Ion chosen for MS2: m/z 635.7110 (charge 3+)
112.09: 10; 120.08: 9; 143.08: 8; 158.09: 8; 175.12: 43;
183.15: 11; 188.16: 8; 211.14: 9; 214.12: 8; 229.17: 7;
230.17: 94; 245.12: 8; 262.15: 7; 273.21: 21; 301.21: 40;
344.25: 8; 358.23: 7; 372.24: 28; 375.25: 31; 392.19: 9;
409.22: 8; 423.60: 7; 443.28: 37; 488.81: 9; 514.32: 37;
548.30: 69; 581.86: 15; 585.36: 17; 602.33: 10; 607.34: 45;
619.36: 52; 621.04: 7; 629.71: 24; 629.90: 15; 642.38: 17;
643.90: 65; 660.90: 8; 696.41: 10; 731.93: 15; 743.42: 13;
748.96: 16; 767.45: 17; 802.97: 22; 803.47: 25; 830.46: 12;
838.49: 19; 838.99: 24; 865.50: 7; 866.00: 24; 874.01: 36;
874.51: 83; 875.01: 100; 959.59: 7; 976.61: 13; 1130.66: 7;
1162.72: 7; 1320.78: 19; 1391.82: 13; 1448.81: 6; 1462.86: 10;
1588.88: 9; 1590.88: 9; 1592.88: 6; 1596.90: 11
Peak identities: 175.12 -> y1, 262.15 -> y2, 409.22 -> y3, 619.36 -> y5, 976.61 -> y6, 488.81 -> y6++, 1162.72 -> y8, 581.86 -> y8++, 1320.78 -> y10, 660.90 -> y10++, 1391.82 -> y11, 696.41 -> y11++, 1462.86 -> y12, 731.93 -> y12++, 767.45 -> y13++, 802.97 -> y14++, 301.21 -> b1, 372.24 -> b2, 443.28 -> b3, 514.32 -> b4, 585.36 -> b5, 642.38 -> b6, 743.42 -> b7, 830.46 -> b8, 643.90 -> b10++, 748.96 -> b12++, 158.09 -> y1-NH3, 245.12 -> y2-NH3, 392.19 -> y3-NH3, 602.33 -> y5-NH3, 959.59 -> y6-NH3, 273.21 -> a1, 344.25 -> a2, 629.71 -> prec-H2O+++, 143.08 -> AA internal, 183.15 -> PI-CO internal, 211.14 -> PI internal, 214.12 -> AAA internal, 112.09 -> imm(R-NH3), 120.08 -> imm(F), 230.17 -> whole tag, 803.47 -> y14++ iso1
First choice: (tmt)-AAAAAGTSVK(tmt)PIFSR, 99%
Monoisotopic mass: 1904.1249 Da | Mass error: -7.2 ppm | Explained intensity: 60% | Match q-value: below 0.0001 | Source protein: NADH dehydrogenase [ubiquinone] 1 alpha subcomplex subunit 6 (NDUFA6, A0A9L0T724) | Protein positions: 148-162 | Observed mass: 1904.111 Da

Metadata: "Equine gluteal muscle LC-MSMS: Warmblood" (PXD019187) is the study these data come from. The biological material was derived from Equus caballus. Recorded for this sample: strain: Warmblood; material: gluteus medius muscle; mixed groups: myofibrillar myopathy and control horses in one TMT10 set; extract: RIPA buffer protein extract, tryptic peptides. Enzymatic digestion was performed using trypsin. These spectra were measured on Q Exactive HF.